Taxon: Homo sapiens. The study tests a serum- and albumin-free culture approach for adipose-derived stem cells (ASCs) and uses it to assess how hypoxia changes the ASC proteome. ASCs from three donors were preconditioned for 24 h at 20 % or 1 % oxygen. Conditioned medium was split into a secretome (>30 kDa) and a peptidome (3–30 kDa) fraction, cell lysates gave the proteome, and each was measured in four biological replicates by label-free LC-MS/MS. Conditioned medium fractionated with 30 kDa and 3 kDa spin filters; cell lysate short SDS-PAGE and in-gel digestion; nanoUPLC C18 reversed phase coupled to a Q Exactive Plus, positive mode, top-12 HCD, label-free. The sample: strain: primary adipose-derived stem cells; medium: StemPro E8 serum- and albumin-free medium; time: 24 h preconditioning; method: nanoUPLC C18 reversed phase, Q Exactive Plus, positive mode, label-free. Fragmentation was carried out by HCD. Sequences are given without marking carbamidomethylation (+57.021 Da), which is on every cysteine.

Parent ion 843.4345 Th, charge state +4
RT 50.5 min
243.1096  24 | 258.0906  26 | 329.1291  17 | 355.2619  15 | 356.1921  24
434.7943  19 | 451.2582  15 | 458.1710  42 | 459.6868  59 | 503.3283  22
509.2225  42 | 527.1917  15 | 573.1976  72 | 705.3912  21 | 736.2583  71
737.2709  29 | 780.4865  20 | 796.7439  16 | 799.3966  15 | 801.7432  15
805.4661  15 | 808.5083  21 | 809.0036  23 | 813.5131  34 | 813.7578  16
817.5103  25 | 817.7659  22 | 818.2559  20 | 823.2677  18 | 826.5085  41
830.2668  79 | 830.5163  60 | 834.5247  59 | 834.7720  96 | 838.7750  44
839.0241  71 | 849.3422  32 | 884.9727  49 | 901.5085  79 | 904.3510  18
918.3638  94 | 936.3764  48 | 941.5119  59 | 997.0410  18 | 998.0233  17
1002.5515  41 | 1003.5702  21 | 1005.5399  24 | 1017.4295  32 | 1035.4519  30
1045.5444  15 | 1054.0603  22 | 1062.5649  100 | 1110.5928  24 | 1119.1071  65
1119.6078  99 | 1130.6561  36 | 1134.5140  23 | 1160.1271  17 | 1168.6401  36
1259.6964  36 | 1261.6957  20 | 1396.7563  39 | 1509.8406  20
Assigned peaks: y18 2+ = 1062.5649, y19 2+ isotope = 1119.6078, b8-H2O = 918.3638, y8 = 901.5085, b5 = 573.1976, b6 = 736.2583, y19 2+ = 1119.1071, y16 2+ = 941.5119, y15 2+ = 884.9727, b8 = 936.3764, b4 = 458.1710, y9 = 1002.5515, y12 = 1396.7563, y20 2+ = 1168.6401, y11 = 1259.6964, y10 = 1130.6561, b9-H2O = 1017.4295, b7 = 849.3422, b9 = 1035.4519, b2 = 258.0906, internal NQ = 243.1096, y17 2+ = 1005.5399, internal LNQ = 356.1921, y19-NH3 2+ = 1110.5928, b10 = 1134.5140, y18-NH3 2+ = 1054.0603, y4 = 503.3283, y6 = 705.3912, y22 2+ = 1261.6957, y13 = 1509.8406, y17-NH3 2+ = 997.0410, b3 = 329.1291, y20-NH3 2+ = 1160.1271, y8 2+ = 451.2582
Plausible peptides:
1. PCAEDYLSVVLNQLCVLHEKTPVSDRVTK (0.99)
Modified residues: only the fixed ones
Mass error: +0.8 ppm
Share of listed intensity explained: 59%
Bond coverage: 21 of 28
Organism: Homo sapiens